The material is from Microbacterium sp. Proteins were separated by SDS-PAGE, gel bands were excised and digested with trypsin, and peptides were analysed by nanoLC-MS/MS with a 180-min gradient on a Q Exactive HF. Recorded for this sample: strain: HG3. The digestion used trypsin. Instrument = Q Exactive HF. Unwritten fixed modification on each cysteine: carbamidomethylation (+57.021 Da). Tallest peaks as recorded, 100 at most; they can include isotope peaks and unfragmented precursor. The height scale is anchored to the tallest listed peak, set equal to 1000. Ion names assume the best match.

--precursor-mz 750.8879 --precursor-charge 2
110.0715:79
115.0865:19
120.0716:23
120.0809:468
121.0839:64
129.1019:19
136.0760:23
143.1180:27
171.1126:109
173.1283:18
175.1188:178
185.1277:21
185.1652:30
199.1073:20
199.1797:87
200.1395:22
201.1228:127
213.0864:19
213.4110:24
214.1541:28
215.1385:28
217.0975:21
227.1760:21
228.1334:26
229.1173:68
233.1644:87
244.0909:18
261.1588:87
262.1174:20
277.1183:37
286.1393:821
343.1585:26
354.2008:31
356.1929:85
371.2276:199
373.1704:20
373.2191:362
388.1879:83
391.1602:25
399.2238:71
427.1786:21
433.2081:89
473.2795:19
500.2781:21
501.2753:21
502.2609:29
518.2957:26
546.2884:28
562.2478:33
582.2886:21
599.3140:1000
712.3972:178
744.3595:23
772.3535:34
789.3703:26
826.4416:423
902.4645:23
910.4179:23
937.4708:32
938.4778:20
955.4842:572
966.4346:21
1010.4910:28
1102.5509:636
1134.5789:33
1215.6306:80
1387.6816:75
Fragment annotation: [(175.1188, "y1"), (373.2191, "y3"), (502.2609, "y4"), (599.3140, "y5"), (712.3972, "y6"), (826.4416, "y7"), (955.4842, "y8"), (1102.5509, "y9"), (1215.6306, "y10"), (1387.6816, "y12"), (171.1126, "b2"), (286.1393, "b3"), (399.2238, "b4"), (546.2884, "b5"), (789.3703, "b7"), (902.4645, "b8"), (356.1929, "y3-17"), (582.2886, "y5-17"), (937.4708, "y8-18"), (772.3535, "b7-17"), (143.1180, "a2"), (371.2276, "a4"), (518.2957, "a5"), (199.1073, "internal PT"), (200.1395, "internal NL-28"), (201.1228, "internal DL-28"), (228.1334, "internal NL"), (229.1173, "internal DL"), (233.1644, "internal LF-28"), (244.0909, "internal EN"), (261.1588, "internal LF"), (277.1183, "internal FE"), (391.1602, "internal FEN"), (433.2081, "internal GDLF"), (120.0809, "F immonium"), (121.0839, "F immonium iso1"), (938.4778, "y8-18 iso1")]
Proposed peptides:
1) LGDLFENLPEPTR - 99%
Modified residues: none
Explained intensity: 88%
Bonds covered: 11 of 12
Neutral mass: 1499.761 Da
Residues whose order the peaks leave open: P11-T12